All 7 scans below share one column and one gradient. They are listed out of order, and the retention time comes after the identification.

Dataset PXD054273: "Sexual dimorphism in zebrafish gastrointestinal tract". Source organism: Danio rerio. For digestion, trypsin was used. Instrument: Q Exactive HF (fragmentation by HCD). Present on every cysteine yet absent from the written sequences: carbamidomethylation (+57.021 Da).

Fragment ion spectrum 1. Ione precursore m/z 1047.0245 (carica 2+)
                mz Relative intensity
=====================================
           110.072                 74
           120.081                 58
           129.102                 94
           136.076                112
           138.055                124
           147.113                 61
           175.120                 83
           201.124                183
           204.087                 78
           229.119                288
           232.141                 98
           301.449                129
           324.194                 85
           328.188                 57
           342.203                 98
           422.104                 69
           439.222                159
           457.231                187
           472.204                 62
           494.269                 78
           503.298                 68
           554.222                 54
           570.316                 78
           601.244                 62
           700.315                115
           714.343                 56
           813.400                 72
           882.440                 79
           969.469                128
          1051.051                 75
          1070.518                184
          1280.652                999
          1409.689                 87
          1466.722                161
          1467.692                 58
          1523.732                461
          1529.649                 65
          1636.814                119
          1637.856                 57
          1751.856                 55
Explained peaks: 175.120 -> y1, 232.141 -> y2, 503.298 -> y5, 882.440 -> y8, 969.469 -> y9, 1070.518 -> y10, 1280.652 -> y12, 1409.689 -> y13, 1466.722 -> y14, 1523.732 -> y15, 1636.814 -> y16, 1751.856 -> y17, 229.119 -> b2, 342.203 -> b3, 457.231 -> b4, 570.316 -> b5, 813.400 -> b8, 324.194 -> b3-H2O, 439.222 -> b4-H2O, 201.124 -> a2, 328.188 -> internal VID, 136.076 -> immonium Y
Proposed peptides: {"EVIDLGGEPITSSEYTGIGR": 0.99}
Retention time: 68.8 min

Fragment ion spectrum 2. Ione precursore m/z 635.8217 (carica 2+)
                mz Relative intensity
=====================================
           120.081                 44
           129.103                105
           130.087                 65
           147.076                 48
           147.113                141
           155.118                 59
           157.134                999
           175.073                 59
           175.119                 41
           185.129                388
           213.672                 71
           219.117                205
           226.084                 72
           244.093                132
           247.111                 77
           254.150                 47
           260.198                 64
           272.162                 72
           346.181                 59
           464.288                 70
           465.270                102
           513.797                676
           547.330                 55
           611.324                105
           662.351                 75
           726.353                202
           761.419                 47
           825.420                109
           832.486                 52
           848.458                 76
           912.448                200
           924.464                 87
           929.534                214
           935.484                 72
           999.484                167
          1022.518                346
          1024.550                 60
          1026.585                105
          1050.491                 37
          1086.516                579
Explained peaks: 147.113 -> y1, 260.198 -> y2, 464.288 -> y4, 611.324 -> y5, 726.353 -> y6, 825.420 -> y7, 912.448 -> y8, 999.484 -> y9, 1086.516 -> y10, 185.129 -> b2, 272.162 -> b3, 129.103 -> y1-H2O, 130.087 -> y1-NH3, 662.351 -> y6-CH4SO, 761.419 -> y7-CH4SO, 848.458 -> y8-CH4SO, 935.484 -> y9-CH4SO, 1022.518 -> y10-CH4SO, 254.150 -> b3-H2O, 157.134 -> a2, 147.076 -> internal SS-CO, 175.073 -> internal SS, 120.081 -> immonium F
Proposed peptides: {"AISSSVDM(+15.99)GFIK": 0.99}
Retention time: 38.9 min

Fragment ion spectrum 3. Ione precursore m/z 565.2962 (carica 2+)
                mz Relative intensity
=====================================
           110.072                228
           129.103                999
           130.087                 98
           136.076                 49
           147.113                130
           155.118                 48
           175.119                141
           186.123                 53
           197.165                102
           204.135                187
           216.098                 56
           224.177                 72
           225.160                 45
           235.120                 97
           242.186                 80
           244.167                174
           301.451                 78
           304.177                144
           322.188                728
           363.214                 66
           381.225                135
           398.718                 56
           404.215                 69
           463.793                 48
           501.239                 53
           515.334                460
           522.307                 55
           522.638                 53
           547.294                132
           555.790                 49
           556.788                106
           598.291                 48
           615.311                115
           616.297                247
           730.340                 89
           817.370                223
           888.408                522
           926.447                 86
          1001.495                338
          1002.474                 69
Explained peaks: 147.113 -> y1, 204.135 -> y2, 404.215 -> y4, 616.297 -> y6, 730.340 -> y7, 817.370 -> y8, 888.408 -> y9, 1001.495 -> y10, 242.186 -> b2, 129.103 -> y1-H2O, 130.087 -> y1-NH3, 186.123 -> y2-H2O, 598.291 -> y6-H2O, 224.177 -> b2-H2O, 225.160 -> b2-NH3, 556.788 -> prec-NH3²⁺
Proposed peptides: {"KLASNPDAQ(+0.98)GK": 0.95}
Retention time: 6.9 min

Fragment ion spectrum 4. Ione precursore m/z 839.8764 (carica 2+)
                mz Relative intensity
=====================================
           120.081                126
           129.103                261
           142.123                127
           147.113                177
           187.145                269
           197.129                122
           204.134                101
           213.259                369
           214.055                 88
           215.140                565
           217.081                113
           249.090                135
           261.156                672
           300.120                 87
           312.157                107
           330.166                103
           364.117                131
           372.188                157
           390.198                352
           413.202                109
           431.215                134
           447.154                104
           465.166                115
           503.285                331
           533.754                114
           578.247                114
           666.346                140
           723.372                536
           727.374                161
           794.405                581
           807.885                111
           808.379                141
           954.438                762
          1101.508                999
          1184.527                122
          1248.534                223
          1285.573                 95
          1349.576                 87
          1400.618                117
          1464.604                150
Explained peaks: 147.113 -> y1, 204.134 -> y2, 261.156 -> y3, 390.198 -> y4, 503.285 -> y5, 666.346 -> y6, 723.372 -> y7, 794.405 -> y8, 954.438 -> y9, 1101.508 -> y10, 1248.534 -> y11, 1349.576 -> y12, 1464.604 -> y13, 215.140 -> b2, 330.166 -> b3, 431.215 -> b4, 578.247 -> b5, 129.103 -> y1-H2O, 372.188 -> y4-H2O, 1400.618 -> y13-CH4SO, 197.129 -> b2-H2O, 312.157 -> b3-H2O, 413.202 -> b4-H2O, 187.145 -> a2, 217.081 -> internal TD, 249.090 -> internal TM(+15.99), 364.117 -> internal DTM(+15.99), 465.166 -> internal TDTM(+15.99), 120.081 -> immonium F
Proposed peptides: {"ITDTM(+15.99)FCAGYLEGGK": 0.99}
Retention time: 51.3 min

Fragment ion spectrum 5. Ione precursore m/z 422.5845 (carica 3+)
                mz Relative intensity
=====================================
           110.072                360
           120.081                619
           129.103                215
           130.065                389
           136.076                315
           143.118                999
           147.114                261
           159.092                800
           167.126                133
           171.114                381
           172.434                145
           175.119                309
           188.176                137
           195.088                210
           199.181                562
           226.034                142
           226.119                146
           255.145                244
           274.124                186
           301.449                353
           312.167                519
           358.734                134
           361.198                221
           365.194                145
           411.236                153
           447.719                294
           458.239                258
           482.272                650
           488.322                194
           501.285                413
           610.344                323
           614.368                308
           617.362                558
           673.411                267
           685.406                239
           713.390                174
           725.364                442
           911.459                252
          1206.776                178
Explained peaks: 255.145 -> y2, 312.167 -> y3, 411.236 -> y4, 482.272 -> y5, 501.285 -> b4, 614.368 -> b5, 685.406 -> b6, 365.194 -> internal AVGH, 458.239 -> internal LCLA, 110.072 -> immonium H
Proposed peptides: {"KVLCLAVAVGHV": 0.99}
Retention time: 49.6 min

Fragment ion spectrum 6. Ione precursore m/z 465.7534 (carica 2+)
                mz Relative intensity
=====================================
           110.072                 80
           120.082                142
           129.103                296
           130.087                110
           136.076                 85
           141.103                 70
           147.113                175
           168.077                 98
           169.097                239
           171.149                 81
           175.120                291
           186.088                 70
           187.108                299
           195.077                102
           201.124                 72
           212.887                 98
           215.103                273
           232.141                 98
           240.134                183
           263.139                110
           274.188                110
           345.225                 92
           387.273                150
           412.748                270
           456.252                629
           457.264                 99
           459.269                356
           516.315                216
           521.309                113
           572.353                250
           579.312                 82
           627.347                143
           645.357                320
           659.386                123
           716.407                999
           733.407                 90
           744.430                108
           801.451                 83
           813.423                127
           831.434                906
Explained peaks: 175.120 -> y1, 232.141 -> y2, 345.225 -> y3, 459.269 -> y4, 572.353 -> y5, 659.386 -> y6, 716.407 -> y7, 831.434 -> y8, 215.103 -> b2, 813.423 -> y8-H2O, 187.108 -> a2, 201.124 -> internal SI
Proposed peptides: {"VDGSINLGR": 0.99}
Retention time: 17.6 min

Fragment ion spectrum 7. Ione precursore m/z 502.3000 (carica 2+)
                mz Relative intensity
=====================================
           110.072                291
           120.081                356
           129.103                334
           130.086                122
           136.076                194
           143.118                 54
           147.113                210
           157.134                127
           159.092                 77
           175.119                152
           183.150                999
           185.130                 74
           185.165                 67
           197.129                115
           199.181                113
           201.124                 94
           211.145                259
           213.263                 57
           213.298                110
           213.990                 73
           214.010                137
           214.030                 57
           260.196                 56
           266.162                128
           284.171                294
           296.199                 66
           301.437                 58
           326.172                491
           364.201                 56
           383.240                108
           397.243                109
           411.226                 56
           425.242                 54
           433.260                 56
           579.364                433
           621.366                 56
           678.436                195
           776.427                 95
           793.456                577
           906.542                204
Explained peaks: 147.113 -> y1, 284.171 -> y2, 383.240 -> y3, 579.364 -> y5, 678.436 -> y6, 793.456 -> y7, 906.542 -> y8, 211.145 -> b2, 326.172 -> b3, 425.242 -> b4, 621.366 -> b6, 129.103 -> y1-H2O, 130.086 -> y1-NH3, 266.162 -> y2-H2O, 776.427 -> y7-NH3, 183.150 -> a2, 397.243 -> a4, 197.129 -> internal VP, 296.199 -> internal VPV, 411.226 -> internal DVPV, 433.260 -> internal PVVH, 110.072 -> immonium H
Proposed peptides: {"PIDVPVVHK": 0.99}
Retention time: 40.9 min